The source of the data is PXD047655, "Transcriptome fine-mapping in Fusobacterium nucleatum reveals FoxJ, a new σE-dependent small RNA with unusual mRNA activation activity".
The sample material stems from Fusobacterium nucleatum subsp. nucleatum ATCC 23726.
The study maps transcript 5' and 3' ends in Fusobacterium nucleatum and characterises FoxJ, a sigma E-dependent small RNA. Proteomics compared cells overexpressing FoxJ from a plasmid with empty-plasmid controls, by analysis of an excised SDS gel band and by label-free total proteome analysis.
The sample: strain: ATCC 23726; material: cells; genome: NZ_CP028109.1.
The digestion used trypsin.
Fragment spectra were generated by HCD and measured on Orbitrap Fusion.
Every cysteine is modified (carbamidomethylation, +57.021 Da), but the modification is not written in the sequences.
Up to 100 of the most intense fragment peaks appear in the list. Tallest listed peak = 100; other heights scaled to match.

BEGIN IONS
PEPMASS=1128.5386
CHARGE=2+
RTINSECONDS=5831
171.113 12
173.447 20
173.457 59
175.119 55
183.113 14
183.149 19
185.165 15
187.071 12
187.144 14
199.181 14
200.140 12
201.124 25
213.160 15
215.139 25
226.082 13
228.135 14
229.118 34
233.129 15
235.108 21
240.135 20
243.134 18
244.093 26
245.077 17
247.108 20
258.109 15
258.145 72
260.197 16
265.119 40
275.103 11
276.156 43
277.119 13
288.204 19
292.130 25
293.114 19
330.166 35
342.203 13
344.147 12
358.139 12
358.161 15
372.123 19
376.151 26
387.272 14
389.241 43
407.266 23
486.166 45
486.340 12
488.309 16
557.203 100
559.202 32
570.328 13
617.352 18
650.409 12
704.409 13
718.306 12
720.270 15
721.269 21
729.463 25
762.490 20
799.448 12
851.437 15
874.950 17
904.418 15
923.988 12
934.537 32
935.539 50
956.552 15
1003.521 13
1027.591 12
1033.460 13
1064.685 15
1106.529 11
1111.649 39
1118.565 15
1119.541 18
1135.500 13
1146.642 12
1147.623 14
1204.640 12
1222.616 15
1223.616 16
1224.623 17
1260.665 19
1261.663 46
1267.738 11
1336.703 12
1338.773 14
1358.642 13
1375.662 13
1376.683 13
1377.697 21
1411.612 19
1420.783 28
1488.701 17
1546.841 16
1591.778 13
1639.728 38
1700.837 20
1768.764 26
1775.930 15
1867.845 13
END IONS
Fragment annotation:
276.156	y(2)
389.241	y(3)
488.309	y(4)
617.352	y(5)
293.114	b(2)
1135.500	b(9)
1411.612	b(11)
1639.728	b(13)
1768.764	b(14)
1867.845	b(15)
258.145	y(2)-H2O
275.103	b(2)-H2O
376.151	b(3)-H2O
718.306	b(6)-H2O
265.119	a(2)
1119.541	p-H2O^2
342.203	int(EVL)
344.147	int(DEV)
358.161	int(ELD)
Proposed sequence: EYTDNLENRFELDEVLEK (prob. 90%)
Formula: C98H150N24O37; Precursor mass error: +1.5 ppm; Bonds covered: 7 of 17; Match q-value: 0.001; Measured neutral mass: 2255.063 Da; Order taken from the database: E1-Y2, T3-R9, F10-E11, L12-D13, E17-K18